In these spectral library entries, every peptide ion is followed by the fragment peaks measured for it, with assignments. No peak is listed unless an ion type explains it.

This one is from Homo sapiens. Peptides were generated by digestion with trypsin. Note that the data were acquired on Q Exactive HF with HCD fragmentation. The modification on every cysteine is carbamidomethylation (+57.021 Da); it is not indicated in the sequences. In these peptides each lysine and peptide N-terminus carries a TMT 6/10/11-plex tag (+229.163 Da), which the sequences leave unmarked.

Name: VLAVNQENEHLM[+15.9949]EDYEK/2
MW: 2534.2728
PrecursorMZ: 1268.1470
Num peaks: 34
110.072 78 imm(H)
223.155 40 internal HL-CO
230.170 999 tag ion
243.108 33 internal NQ
251.150 29 internal HL
301.243 382 a1
329.238 627 b1
376.275 248 y1
414.327 76 a2
442.322 563 b2
485.365 95 a3
505.318 105 y2
513.360 647 b3
584.433 46 a4
612.428 260 b4
668.383 289 y3
726.471 137 b5
783.409 113 y4
826.534 34 a6
854.530 84 b6
894.441 22 y5-H2O
912.451 98 y5
966.547 25 b7-NH3
983.573 69 b7
995.488 185 y6-CH4SO
1097.615 50 b8
1108.573 81 y7-CH4SO
1198.664 37 a9
1226.659 68 b9
1245.629 65 y8-CH4SO
1335.724 39 a10
1363.717 46 b10
1364.720 54 b10 isotope
1488.714 27 y10-CH4SO
Confidence: almost certain, 99%

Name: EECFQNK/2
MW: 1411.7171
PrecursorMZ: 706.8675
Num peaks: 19
230.170 999 tag ion
331.218 143 a1
359.213 199 b1
376.275 319 y1
460.260 85 a2
488.256 182 b2
490.319 142 y2
601.351 40 y3-NH3
618.377 74 y3
620.291 106 a3
648.286 151 b3
765.445 60 y4
767.360 131 a4
795.354 95 b4
895.417 68 a5
923.413 112 b5
925.477 61 y5
1037.452 49 b6
1054.521 60 y6
Confidence: almost certain, 99%

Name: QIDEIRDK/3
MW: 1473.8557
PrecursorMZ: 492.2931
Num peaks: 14
112.087 59 imm(R-NH3)
230.170 999 tag ion
330.233 110 a1
358.228 338 b1
376.275 366 y1
380.747 337 y4++
443.316 38 a2
445.269 151 y5++
471.313 124 b2
586.340 555 b3
630.377 155 y3-NH3
687.387 108 a4
715.382 303 b4
828.468 66 b5
Confidence: almost certain, 99%

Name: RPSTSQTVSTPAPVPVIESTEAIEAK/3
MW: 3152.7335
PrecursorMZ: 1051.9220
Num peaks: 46
141.102 117 internal PA-CO
169.097 279 internal PA
169.134 999 internal PV-CO
197.129 900 internal PV
230.170 369 tag ion
243.134 127 internal IE
266.150 194 internal PAP
310.212 207 internal PVI
365.218 101 internal PAPV
376.276 520 y1
386.271 111 b1
393.250 119 internal PVPV
439.255 212 internal PVIE
447.313 706 y2
494.274 172 b7++
543.809 150 b8++
544.311 158 b8++ isotope
558.345 99 y3-H2O
576.356 652 y3
578.319 152 b9-H2O++
587.325 260 b9++
628.844 350 b10-H2O++
637.849 204 b10++
638.350 238 b10++ isotope
689.440 440 y4
721.893 393 b12++
760.477 381 y5
770.419 90 b13++
770.921 110 b13++ isotope
819.956 89 b14++
820.455 173 b14++ isotope
889.519 229 y6
987.542 101 b7
990.568 173 y7
1077.598 270 y8
1189.622 118 y9-NH3
1206.642 199 y9
1246.695 219 a10
1256.681 101 b10-H2O
1257.678 114 b10-H2O isotope
1274.693 213 b10
1414.784 245 a12
1442.781 174 b12
1443.783 219 b12 isotope
1515.845 102 y12
1516.847 157 y12 isotope
Confidence: almost certain, 99%

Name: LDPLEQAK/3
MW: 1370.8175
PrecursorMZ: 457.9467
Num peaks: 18
230.170 999 tag ion
315.259 218 a1
343.254 330 b1
376.275 892 y1
430.285 150 a2
440.271 38 b2-H2O
447.313 756 y2
527.340 50 a3
555.334 887 b3
557.361 34 y3-H2O
558.345 246 y3-NH3
575.371 232 y3
640.423 337 a4
668.418 376 b4
686.403 75 y4-H2O
704.414 117 y4
769.466 61 a5
797.460 112 b5
Confidence: almost certain, 99%

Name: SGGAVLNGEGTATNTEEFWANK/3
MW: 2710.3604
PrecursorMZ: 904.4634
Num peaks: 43
120.081 85 imm(F)
159.077 64 internal GT
159.092 182 imm(W)
172.072 59 internal NG
173.092 49 internal TA
187.071 68 internal GE
198.087 49 internal TN-H2O
213.087 48 internal TE-H2O
216.098 132 internal TN
228.134 44 internal LN
230.170 666 tag ion
231.098 57 internal TE
259.092 42 internal EE
299.135 61 internal TNT-H2O
301.114 44 internal NGE
317.145 38 internal TNT
317.202 52 b1
360.140 43 internal TEE
374.224 43 b2
376.276 337 y1
431.245 90 b3
473.292 68 y2-NH3
474.287 154 a4
490.319 459 y2
502.282 622 b4
561.356 611 y3
573.356 226 a5
601.351 999 b5
686.441 46 a6
714.435 492 b6
747.435 360 y4
828.478 310 b7
885.500 133 b8
894.504 180 y5
986.545 69 a9
1014.542 193 b9
1023.548 72 y6
1071.564 84 b10
1144.619 42 a11
1152.588 45 y7
1154.600 42 b11-H2O
1172.613 69 b11
1243.648 40 b12
Confidence: almost certain, 99%